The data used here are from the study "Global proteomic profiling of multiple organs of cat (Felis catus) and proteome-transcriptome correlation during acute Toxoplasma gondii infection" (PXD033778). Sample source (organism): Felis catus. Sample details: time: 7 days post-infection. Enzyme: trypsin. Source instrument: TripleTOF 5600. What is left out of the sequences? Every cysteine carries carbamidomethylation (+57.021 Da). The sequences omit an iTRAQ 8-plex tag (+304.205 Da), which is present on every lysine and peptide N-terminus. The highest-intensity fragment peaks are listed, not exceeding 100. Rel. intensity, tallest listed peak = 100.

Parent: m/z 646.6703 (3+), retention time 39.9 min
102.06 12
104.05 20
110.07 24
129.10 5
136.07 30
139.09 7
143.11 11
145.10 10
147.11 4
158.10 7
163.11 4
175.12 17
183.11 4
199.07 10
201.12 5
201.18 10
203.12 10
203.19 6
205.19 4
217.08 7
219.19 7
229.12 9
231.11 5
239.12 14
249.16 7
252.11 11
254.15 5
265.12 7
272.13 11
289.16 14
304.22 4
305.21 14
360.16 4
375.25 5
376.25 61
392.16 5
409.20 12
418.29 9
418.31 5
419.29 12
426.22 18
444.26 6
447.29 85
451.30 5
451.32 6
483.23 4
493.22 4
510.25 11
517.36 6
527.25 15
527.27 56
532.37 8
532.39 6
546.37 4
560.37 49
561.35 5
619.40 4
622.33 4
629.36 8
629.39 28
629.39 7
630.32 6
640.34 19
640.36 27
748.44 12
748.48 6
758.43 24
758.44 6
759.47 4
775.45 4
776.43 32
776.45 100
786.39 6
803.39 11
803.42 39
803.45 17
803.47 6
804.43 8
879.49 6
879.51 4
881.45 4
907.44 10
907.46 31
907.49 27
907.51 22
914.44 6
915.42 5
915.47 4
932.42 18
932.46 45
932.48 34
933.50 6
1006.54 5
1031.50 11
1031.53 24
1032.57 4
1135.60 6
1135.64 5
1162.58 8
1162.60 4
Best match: AALSEMVEYITHNR (high)
PTMs: only the fixed ones | Explained intensity: 62% | Protein's organism: Felis catus | Stretches of unproven order: S4-E5
Assigned peaks: {"175.12": "y1", "289.16": "y2", "426.22": "y3", "527.27": "y4", "640.36": "y5", "803.42": "y6", "932.46": "y7", "1031.53": "y8", "1162.58": "y9", "376.25": "b1", "447.29": "b2", "560.37": "b3", "776.45": "b5", "907.49": "b6", "1006.54": "b7", "1135.60": "b8", "272.13": "y2-NH3", "409.20": "y3-NH3", "510.25": "y4-NH3", "786.39": "y6-NH3", "914.44": "y7-H2O", "915.42": "y7-NH3", "629.39": "b4-H2O", "758.44": "b5-H2O", "419.29": "a2", "532.37": "a3", "879.49": "a6", "199.07": "internal SE-H2O", "203.12": "internal MV-CO", "217.08": "internal SE", "229.12": "internal VE", "231.11": "internal MV", "239.12": "internal TH", "252.11": "internal HN", "360.16": "internal EMV", "102.06": "E immonium", "104.05": "M immonium", "110.07": "H immonium", "136.07": "Y immonium", "305.21": "intact tag"}